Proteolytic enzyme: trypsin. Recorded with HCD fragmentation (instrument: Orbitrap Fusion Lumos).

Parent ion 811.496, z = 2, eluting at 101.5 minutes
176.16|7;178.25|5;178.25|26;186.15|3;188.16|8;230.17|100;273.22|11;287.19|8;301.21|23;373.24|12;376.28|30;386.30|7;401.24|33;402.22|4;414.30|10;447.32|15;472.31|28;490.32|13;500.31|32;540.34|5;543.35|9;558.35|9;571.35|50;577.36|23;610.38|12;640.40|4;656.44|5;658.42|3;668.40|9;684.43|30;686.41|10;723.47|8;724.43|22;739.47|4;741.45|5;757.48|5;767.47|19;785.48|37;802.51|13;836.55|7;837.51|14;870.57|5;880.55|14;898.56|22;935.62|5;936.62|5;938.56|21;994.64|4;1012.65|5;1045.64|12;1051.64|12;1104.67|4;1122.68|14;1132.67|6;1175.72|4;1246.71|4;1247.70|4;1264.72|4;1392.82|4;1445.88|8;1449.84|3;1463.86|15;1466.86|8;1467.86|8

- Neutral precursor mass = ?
  1620.977 Da, which is the difference m/z − 1.00728 multiplied by 2.

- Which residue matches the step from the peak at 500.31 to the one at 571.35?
  The two peaks differ by 71.04; this matches alanine (A), residue mass 71.04.

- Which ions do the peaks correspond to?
  y1 +K[TMT6plex] 376.28
y2 +N 490.32
y3 +S 577.36
y4 +F 724.43
y5 +L 837.51
y6 +T 938.56
y7 +L 1051.64
y8 +A 1122.68
y10^2+ +NV 668.40
b1 +[TMT6plex]-G 287.19
b2 +N 401.24
b3 +V 500.31
b4 +A 571.35
b5 +L 684.43
b6 +T 785.48
b7 +L 898.56
b8 +F 1045.64
b9 +S 1132.67
b10 +N 1246.71
y8-H2O 1104.67
b6-H2O 767.47
b7-H2O 880.55
a2 373.24
a3 472.31
a4 543.35
a5 656.44
a6 757.48
a7 870.57
cleaved tag 230.17
b10 isotope 1247.70

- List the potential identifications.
  [TMT6plex]-GNVALTLFSNK[TMT6plex], 99%